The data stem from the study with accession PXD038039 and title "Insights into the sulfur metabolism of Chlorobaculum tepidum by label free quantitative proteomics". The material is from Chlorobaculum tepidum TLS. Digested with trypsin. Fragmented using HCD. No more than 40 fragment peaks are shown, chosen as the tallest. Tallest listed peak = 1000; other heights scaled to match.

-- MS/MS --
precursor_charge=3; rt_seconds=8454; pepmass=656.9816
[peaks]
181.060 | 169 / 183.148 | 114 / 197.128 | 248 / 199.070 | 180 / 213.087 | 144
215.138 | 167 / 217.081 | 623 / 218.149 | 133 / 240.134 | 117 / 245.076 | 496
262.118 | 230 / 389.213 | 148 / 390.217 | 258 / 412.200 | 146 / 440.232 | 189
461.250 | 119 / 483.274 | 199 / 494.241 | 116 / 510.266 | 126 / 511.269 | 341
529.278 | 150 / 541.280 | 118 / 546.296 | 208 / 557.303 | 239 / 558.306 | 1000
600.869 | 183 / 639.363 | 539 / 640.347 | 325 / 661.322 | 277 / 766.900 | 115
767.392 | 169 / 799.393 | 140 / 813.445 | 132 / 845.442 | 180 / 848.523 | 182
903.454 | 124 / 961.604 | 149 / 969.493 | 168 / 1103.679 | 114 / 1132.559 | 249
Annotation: 969.493 = y8 | 1132.559 = y9 | 245.076 = b2 | 217.081 = a2
Sequences that fit:
- DEAFNFIYHDNLETLK (60%)